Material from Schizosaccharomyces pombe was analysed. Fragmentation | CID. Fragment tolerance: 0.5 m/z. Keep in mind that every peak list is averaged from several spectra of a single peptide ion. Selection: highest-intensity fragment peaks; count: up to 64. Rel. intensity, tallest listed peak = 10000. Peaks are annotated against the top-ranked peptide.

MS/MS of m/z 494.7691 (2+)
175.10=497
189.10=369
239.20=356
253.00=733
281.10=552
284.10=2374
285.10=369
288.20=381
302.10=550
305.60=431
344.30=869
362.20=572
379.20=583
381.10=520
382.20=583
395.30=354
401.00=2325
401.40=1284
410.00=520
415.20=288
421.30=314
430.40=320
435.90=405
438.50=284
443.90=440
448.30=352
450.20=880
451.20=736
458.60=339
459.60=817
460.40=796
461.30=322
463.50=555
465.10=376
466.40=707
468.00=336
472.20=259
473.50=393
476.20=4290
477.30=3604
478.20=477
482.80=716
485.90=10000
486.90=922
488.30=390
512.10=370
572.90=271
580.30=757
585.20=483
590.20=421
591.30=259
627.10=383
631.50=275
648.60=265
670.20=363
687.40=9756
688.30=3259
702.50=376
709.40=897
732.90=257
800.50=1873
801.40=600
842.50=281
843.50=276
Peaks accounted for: b2 (189.10), b3-H2O (284.10), b3 (302.10), y6²⁺ or y3-H2O (344.30), y3 (362.20), y7²⁺ (401.00), y4 (477.30), y4 13C (478.20), parent-H2O²⁺ (485.90), y6 (687.40), y6 13C (688.30), y7 (800.50), y7 13C (801.40), b8 (842.50)
Hits: {"STLPIDTNK": "very high, 99%"}
Chemical formula: C42H73N11O16; Monoisotopic mass: 987.5237 Da; Bonds covered: 5 of 8; Organism: Schizosaccharomyces pombe; Stretches of unproven order: S1-T2, P4-I5, T7-N8